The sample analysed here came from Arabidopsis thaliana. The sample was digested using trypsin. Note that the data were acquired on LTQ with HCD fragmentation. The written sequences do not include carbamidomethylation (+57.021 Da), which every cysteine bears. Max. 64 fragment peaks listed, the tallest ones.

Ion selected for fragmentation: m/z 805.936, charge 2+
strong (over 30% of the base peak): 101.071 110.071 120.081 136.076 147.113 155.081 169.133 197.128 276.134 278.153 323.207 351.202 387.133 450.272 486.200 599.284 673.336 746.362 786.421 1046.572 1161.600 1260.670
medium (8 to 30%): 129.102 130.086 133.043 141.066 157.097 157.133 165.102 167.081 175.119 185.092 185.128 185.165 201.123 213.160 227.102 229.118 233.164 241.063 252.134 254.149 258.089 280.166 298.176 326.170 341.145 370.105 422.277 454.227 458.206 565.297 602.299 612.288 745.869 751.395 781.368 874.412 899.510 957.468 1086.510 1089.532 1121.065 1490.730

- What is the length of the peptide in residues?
  15 residues in total.

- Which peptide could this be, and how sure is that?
  #1 PGPVVDFLIANQNAR [0.99]

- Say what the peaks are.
  101.071: imm(Q), 120.081: imm(F), 155.081: b2, 175.119: y1, 252.134: b3, 254.149: internal-GPV, 323.207: a4, 351.202: b4, 422.277: a5, 450.272: b5, 565.297: b6, 602.299: y5, 673.336: y6, 786.421: y7, 899.510: y8, 1046.572: y9, 1161.600: y10, 1260.670: y11

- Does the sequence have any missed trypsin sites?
  Missed sites: 0.

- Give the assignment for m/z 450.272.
  m/z 450.272: b5, the first 5 residues (PGPVV), charge 1+.

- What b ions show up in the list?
  b2, b3, b4, b5 and b6.